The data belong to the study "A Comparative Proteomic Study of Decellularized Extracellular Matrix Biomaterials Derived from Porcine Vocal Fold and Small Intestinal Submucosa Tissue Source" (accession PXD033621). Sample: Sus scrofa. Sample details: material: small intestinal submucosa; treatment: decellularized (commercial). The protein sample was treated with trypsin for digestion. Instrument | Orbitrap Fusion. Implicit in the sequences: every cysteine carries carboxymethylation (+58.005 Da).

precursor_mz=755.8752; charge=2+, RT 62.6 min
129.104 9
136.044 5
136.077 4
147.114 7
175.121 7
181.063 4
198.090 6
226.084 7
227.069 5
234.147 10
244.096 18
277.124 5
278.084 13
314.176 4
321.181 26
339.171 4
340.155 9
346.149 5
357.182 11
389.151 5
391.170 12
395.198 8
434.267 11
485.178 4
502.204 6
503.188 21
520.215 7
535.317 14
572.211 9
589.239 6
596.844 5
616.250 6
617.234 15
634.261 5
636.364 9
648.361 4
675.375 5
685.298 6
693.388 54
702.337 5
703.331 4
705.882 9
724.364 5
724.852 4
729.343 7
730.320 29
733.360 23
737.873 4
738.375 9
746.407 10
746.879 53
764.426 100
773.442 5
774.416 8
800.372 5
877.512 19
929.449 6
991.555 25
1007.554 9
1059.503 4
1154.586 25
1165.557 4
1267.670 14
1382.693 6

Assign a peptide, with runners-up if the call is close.
QDLM[Dioxidation]NIAGTTLSSK, probability 90%

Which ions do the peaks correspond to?
y(1)-18 129.104; y(1) 147.114; b(2)-18 226.084; b(2)-17 227.069; y(2) 234.147; b(2) 244.096; LM[Dioxidation] internal 277.124; M[Dioxidation]N internal 278.084; y(3) 321.181; b(3)-18 339.171; b(3)-17 340.155; b(3) 357.182; LM[Dioxidation]N internal 391.170; y(4) 434.267; b(4)-18 502.204; b(4)-17 503.188; b(4) 520.215; y(5) 535.317; b(5)-18 616.250; b(5)-17 617.234; b(5) 634.261; y(6) 636.364; y(7)-18 675.375; y(7) 693.388; b(6)-17 730.320; y(8)-18 746.407; precursor-18^2 746.879; y(8) 764.426; b(7)-18 800.372; y(9) 877.512; y(10) 991.555; b(10)-18 1059.503; y(11) 1154.586; y(12) 1267.670; y(13) 1382.693

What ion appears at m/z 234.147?
It is y(2) at m/z 234.147: the last 2 residues (SK), charge 1+.

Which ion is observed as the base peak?
The ion y(8) accounts for m/z 764.426: the last 8 residues (AGTTLSSK), charge 1+.

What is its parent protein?
T-complex protein 1 subunit beta (CCT2, A0A8D1SFY2), residues 166 to 179 (not unique: other genes encoding it, 4).